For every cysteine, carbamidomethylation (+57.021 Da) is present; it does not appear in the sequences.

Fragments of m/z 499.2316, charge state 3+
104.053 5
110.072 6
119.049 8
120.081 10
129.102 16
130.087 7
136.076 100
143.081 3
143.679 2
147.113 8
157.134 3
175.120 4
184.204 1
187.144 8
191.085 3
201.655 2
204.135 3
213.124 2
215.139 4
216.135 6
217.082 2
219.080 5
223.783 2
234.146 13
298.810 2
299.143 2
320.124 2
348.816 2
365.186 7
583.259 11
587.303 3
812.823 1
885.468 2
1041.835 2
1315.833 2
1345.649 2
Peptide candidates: {"KSELEYYSMMSK": "99%"}
Mods: none; Precursor mass error: -0.3 ppm; Matched intensity: 72%
What each peak is:
104.053 5 immonium M
110.072 6 unassigned
119.049 8 unassigned
120.081 10 unassigned
129.102 16 y1-H2O
130.087 7 y1-NH3
136.076 100 immonium Y
143.081 3 unassigned
143.679 2 unassigned
147.113 8 y1
157.134 3 unassigned
175.120 4 unassigned
184.204 1 unassigned
187.144 8 unassigned
191.085 3 int SM-CO
201.655 2 unassigned
204.135 3 unassigned
213.124 2 unassigned
215.139 4 unassigned
216.135 6 b2
217.082 2 int SE
219.080 5 int SM
223.783 2 unassigned
234.146 13 y2
298.810 2 unassigned
299.143 2 unassigned
320.124 2 unassigned
348.816 2 unassigned
365.186 7 y3
583.259 11 y5
587.303 3 b5
812.823 1 unassigned
885.468 2 unassigned
1041.835 2 unassigned
1315.833 2 unassigned
1345.649 2 unassigned

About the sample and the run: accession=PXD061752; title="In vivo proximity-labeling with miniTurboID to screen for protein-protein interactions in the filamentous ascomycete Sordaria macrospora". Material from Sordaria macrospora was analysed. Conditions of this sample: material: mycelium, biotin affinity-enriched proteins; medium: Biomalt maize medium. Digestion protease: trypsin. Data acquired on Q Exactive HF. Fragment peaks have been charge-reduced to 1+ wherever their charge could be determined.